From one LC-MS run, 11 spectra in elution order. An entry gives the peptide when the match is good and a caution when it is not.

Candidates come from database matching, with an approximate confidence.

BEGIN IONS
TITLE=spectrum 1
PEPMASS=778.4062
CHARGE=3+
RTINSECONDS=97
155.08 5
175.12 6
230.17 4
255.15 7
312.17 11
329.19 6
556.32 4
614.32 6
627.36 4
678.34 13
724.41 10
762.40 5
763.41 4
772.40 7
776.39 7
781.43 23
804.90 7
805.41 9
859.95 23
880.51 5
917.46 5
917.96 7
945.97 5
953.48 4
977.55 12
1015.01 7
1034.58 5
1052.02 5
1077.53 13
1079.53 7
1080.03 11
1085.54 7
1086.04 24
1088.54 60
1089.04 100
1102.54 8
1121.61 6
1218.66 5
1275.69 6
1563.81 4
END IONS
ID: [+304.2071]-AAAAAWEEPSSGNGTARAGPR as its M+2 isotope
Match confidence: likely
Identified fragments: y1 (175.12) | y2-NH3 (255.15) | y3-NH3 (312.17) | y3 (329.19) | y5 (556.32) | y13++ (614.32) | y6 (627.36)

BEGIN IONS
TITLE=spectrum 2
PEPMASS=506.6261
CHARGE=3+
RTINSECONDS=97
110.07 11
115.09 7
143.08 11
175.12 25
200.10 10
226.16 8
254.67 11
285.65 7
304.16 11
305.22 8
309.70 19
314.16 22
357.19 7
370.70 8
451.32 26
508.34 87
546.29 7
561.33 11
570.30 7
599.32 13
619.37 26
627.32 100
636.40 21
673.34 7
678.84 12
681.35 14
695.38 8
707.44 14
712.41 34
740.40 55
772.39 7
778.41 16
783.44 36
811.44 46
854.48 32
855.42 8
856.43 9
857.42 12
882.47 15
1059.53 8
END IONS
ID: RAEVNGLAAQGK[+304.2071]
Match confidence: confident
Formula: C58[13C]7H113N19[15N]2O20 | Organism: Homo sapiens | Stretches of unproven order: R1-E3, V4-N5
Identified fragments: internal AA-CO (115.09) | internal AA (143.08) | internal AQ (200.10) | y1++ (226.16) | y2++ (254.67) | b5++ (285.65) | intact tag (305.22) | b6++ (314.16) | b3 (357.19) | b7++ (370.70) | y1 (451.32) | y2 (508.34) | b5 (570.30) | a6 (599.32) | y3-NH3 (619.37) | b6 (627.32) | y3 (636.40) | y4 (707.44) | a7 (712.41) | b7 (740.40) | a8 (783.44) | b8 (811.44) | a9 (854.48) | b9 (882.47)

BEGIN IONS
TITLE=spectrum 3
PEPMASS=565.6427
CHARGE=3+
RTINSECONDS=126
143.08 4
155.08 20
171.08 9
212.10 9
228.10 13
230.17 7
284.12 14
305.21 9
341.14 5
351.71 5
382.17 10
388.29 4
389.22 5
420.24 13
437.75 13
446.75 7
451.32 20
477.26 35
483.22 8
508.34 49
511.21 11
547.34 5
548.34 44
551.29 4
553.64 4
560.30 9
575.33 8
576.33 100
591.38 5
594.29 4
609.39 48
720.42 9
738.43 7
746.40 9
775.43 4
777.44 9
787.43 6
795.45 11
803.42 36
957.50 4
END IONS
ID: [+304.2071]-DGVP[+15.9949]GGPGETGK[+304.2071]
Match confidence: likely
Identified fragments: internal P[+15.9949]G-CO (143.08) | internal GP (155.08) | internal P[+15.9949]G (171.08) | internal GGP (212.10) | internal P[+15.9949]GG (228.10) | internal PGE (284.12) | intact tag (305.21) | internal GPGE (341.14) | internal P[+15.9949]GGPG (382.17) | y5-H2O++ (389.22) | b1 (420.24) | y6-H2O++ (437.75) | y6++ (446.75) | y1 (451.32) | b2 (477.26) | y2 (508.34) | internal P[+15.9949]GGPGE (511.21) | a3 (548.34) | y9-H2O++ (551.29) | y9++ (560.30) | b3 (576.33) | y3-H2O (591.38) | y3 (609.39) | y4-H2O (720.42) | y4 (738.43) | b5 (746.40) | a6 (775.43) | y5-H2O (777.44) | y5 (795.45) | b6 (803.42) | b8 (957.50)

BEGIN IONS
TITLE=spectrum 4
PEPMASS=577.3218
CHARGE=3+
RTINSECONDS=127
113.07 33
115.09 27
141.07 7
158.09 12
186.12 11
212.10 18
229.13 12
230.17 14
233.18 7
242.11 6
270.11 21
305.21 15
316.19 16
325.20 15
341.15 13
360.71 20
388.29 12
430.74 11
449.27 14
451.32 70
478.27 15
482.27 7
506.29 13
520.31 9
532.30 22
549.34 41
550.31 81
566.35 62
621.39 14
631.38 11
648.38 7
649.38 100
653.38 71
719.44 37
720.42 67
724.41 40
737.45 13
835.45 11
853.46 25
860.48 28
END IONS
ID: [+304.2071]-GSTVAR[+0.9840]EASDK[+304.2071]
Match confidence: probable
Formula: C60[13C]14H126N16[15N]4O26 | Stretches of unproven order: G1-S2
Identified fragments: internal AR[+0.9840] (229.13) | intact tag (305.21) | b6-NH3++ (430.74) | b2 (449.27) | y1 (451.32) | b3-H2O (532.30) | b3 (550.31) | y2 (566.35) | a4 (621.39) | b4-H2O (631.38) | b4 (649.38) | y3 (653.38) | b5 (720.42) | y4 (724.41) | y5-H2O (835.45) | y5 (853.46) | b6-NH3 (860.48)

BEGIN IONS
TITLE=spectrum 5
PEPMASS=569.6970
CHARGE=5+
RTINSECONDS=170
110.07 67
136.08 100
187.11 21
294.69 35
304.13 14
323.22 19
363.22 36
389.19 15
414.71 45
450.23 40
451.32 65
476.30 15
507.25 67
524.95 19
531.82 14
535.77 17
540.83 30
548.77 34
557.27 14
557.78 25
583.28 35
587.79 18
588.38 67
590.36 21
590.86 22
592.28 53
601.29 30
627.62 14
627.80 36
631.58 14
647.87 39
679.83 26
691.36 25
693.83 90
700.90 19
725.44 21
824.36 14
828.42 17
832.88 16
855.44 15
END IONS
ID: [+304.2071]-EEQHANTSANYDVELLHHK[+304.2071] as its M+1 isotope
Match confidence: confident
Formula: C111[13C]14H193N31[15N]4O40 | Organism: Homo sapiens | Stretches of unproven order: E1-Q3, A9-N10
Identified fragments: imm(H) (110.07) | imm(Y) (136.08) | y2++ (294.69) | y3++ (363.22) | b4++ (414.71) | b5++ (450.23) | y1 (451.32) | y5++ (476.30) | b6++ (507.25) | y6-H2O++ (531.82) | y6++ (540.83) | b7-H2O++ (548.77) | b7++ (557.78) | y2 (588.38) | y7++ (590.36) | y7++ iso1 (590.86) | b8-H2O++ (592.28) | b8++ (601.29) | b9-H2O++ (627.80) | y8++ (647.87) | b3 (691.36) | b10++ (693.83) | y3 (725.44) | b12-NH3++ (824.36) | b4 (828.42) | b12++ (832.88)

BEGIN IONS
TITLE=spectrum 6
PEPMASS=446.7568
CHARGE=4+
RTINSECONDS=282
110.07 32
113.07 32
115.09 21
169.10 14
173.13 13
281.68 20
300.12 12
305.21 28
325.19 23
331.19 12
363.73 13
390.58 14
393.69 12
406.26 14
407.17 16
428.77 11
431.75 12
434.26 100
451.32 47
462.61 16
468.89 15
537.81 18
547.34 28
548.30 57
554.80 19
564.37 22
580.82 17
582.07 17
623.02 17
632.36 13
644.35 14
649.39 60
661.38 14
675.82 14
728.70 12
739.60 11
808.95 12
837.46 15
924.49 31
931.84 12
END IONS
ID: [+304.2071]-DQIVSVQEEK[+304.2071] as its M+1 isotope
Match confidence: possible
Identified fragments: y2-H2O++ (281.68) | intact tag (305.21) | y1 (451.32) | b2 (548.30) | b3-NH3 (644.35) | b3 (661.38) | y4 (837.46)

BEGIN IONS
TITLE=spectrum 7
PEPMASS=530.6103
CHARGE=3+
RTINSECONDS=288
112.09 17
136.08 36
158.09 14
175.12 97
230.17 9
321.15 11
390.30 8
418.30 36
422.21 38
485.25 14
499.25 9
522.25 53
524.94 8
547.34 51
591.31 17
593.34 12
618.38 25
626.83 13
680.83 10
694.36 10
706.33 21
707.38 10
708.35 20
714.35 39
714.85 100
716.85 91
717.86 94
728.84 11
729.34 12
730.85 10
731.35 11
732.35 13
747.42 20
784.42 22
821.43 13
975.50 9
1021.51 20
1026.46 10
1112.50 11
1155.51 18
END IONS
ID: [+304.2071]-LEAENNLAAYR, carrying a sodium ion in place of a proton (+21.982 Da) at an undetermined site
Match confidence: probable
Organism: Homo sapiens
Identified fragments: imm(R-NH3) (112.09) | imm(Y) (136.08) | y1-NH3 (158.09) | y1 (175.12) | y2-NH3 (321.15) | a1 (390.30) | b1 (418.30) | y9++ (522.25) | parent-NH3+++ (524.94) | b2 (547.34) | y5 (593.34) | b3 (618.38) | y6 (707.38) | y7 (821.43) | y9-NH3 (1026.46) | y10-NH3 (1155.51)

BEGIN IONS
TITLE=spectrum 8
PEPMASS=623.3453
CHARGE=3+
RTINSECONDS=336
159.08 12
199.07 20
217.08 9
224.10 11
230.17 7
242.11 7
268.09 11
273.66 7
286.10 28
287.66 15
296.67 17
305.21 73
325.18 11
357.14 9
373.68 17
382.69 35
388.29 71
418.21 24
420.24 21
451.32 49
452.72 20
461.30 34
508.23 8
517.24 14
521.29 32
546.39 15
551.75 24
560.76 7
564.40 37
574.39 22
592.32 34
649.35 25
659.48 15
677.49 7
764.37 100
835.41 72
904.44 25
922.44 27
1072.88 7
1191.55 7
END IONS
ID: [+304.2071]-DTAGDASE[-18.0106]SALLK[+304.2071]
Match confidence: unlikely
Other contenders: [+304.2071]-DTAGDAS[-18.0106]ESALLK[+304.2071] (unlikely); [+304.2071]-DTAGDASES[-18.0106]ALLK[+304.2071] (unlikely)
Organism: Homo sapiens
Identified fragments for the first candidate: internal AS (159.08) | internal SE[-18.0106] (199.07) | internal SE[-18.0106]S-H2O (268.09) | internal SE[-18.0106]S (286.10) | intact tag (305.21) | internal ASE[-18.0106]S (357.14) | b1 (420.24) | y1 (451.32) | b2 (521.29) | y2-H2O (546.39) | y2 (564.40) | b3 (592.32) | b4 (649.35) | y3-H2O (659.48) | y3 (677.49) | b5 (764.37) | b6 (835.41) | b7-H2O (904.44) | b7 (922.44) | b10 (1191.55)

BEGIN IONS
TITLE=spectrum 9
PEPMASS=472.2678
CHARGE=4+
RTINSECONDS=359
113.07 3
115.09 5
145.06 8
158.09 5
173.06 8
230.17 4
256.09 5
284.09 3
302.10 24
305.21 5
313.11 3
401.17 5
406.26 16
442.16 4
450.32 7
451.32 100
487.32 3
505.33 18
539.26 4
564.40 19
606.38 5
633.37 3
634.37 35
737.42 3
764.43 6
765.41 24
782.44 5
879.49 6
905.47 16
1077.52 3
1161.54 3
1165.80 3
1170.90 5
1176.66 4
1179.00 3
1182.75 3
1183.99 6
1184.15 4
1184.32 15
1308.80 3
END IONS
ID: [+304.2071]-TVEMR[+0.9840]DGEVIK[+304.2071]
Match confidence: probable
Formula: C69[13C]14H142N16[15N]4O26S | Organism: Homo sapiens | Stretches of unproven order: R5-V9
Identified fragments: internal DG-CO (145.06) | internal DG (173.06) | internal DGE-H2O (284.09) | internal DGE (302.10) | intact tag (305.21) | internal DGEV (401.17) | b1 (406.26) | y1 (451.32) | b2-H2O (487.32) | b2 (505.33) | b7-NH3++ (539.26) | y2 (564.40) | a3 (606.38) | b3 (634.37) | a4 (737.42) | b4 (765.41) | b5-NH3 (905.47) | b7-NH3 (1077.52)

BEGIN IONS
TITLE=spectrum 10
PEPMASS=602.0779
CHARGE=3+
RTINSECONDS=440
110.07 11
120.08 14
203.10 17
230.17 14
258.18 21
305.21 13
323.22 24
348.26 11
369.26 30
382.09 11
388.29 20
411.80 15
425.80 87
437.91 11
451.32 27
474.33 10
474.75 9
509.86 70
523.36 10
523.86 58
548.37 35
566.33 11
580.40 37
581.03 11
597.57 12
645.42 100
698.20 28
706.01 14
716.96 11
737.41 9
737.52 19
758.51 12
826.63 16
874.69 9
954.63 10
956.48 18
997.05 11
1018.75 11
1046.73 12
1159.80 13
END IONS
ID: [+304.2071]-K[+304.2071]LPVLPPK[+304.2071]
Match confidence: confident
Formula: C68[13C]21H153N13[15N]6O18 | Organism: Homo sapiens | Stretches of unproven order: none
Identified fragments: intact tag (305.21) | y3++ (323.22) | b1++ (369.26) | b2++ (425.80) | y1 (451.32) | b3++ (474.33) | b4++ (523.86) | y2 (548.37) | b5++ (580.40) | y3 (645.42) | b1 (737.52) | y4 (758.51) | y6 (954.63) | b4 (1046.73) | b5 (1159.80)

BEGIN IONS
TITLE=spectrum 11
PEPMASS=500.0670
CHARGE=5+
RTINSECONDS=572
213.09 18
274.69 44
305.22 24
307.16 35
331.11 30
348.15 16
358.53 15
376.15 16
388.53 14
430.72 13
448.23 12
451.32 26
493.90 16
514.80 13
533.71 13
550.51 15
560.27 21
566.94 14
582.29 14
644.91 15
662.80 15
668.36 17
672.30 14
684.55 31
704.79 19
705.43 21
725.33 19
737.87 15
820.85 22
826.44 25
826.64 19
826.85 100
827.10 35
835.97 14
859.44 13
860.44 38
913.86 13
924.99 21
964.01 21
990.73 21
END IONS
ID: [+304.2071]-NTGT[-18.0106]EAPDYLATVDVDPK[+304.2071]
Match confidence: unlikely
Other contenders: [+304.2071]-NT[-18.0106]GTEAPDYLATVDVDPK[+304.2071] (unlikely); [+304.2071]-NTGTE[-18.0106]APDYLATVDVDPK[+304.2071] (unlikely)
Identified fragments for the first candidate: y2++ (274.69) | y1 (451.32) | b6 (860.44)

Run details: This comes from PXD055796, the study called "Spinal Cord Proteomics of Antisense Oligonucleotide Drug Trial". The sample under study is from Homo sapiens. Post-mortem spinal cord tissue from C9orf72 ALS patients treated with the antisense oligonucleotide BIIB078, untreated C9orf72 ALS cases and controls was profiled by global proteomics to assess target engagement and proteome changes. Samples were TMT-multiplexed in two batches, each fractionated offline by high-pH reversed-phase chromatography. Conditions of this sample: run type: fraction series; material: spinal cord tissue; extract: high-pH reversed-phase peptide fraction; fraction: 56. enzyme=trypsin. Precursors were fragmented using HCD; instrument: Orbitrap Astral.